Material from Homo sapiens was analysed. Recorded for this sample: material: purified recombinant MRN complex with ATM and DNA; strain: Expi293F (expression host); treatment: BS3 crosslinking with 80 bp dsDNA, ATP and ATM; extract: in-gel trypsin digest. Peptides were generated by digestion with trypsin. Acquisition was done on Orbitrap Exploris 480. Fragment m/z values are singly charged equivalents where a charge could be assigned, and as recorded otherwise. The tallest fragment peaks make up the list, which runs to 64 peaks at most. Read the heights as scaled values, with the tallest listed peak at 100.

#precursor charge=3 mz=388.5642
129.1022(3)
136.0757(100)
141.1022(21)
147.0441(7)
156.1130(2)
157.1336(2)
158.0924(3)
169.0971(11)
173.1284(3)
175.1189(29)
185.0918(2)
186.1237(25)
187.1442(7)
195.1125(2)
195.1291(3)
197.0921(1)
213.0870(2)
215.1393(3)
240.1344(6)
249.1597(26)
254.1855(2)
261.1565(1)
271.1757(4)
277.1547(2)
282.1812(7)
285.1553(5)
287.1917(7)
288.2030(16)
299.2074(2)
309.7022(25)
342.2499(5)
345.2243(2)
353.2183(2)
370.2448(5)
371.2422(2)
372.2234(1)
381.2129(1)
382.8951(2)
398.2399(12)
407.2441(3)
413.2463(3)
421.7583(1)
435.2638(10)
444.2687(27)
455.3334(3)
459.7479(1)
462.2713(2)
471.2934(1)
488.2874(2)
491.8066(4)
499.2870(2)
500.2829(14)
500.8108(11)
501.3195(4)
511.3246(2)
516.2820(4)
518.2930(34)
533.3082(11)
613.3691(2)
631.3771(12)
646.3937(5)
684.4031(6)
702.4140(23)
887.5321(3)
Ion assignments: 175.12 = y1+; 288.20 = y2+; 195.13 = y3++; 518.29 = y4+; 631.38 = y5+; 702.41 = y6+; 887.53 = y7+; 444.27 = y7++; 500.81 = y8++; 277.15 = b2+; 462.27 = b3+; 533.31 = b4+; 646.39 = b5+; 158.09 = y1-NH3+; 271.18 = y2-NH3+; 371.24 = y3-H2O+; 372.22 = y3-NH3+; 186.12 = y3-H2O++; 500.28 = y4-H2O+; 613.37 = y5-H2O+; 684.40 = y6-H2O+; 435.26 = y7-H2O++; 491.81 = y8-H2O++; 516.28 = b4-NH3+; 249.16 = a2+; 187.14 = int(TL-CO); 215.14 = int(TL); 299.21 = int(IK(cam)); 370.24 = int(IK(cam)A); 499.29 = int(K(cam)ALE); 136.08 = imm Y
Proposed peptides:
#1 YIK(cam)ALETLR | 90%
Elemental formula: C53H90N14O15; Calculated mass: 1162.6710 Da; Precursor error: -0.2 ppm; Backbone bonds with an ion: 8 of 8; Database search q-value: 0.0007; Protein's organism: Homo sapiens; Precursor neutral mass: 1162.671 Da; Order not fixed by the main ion series: none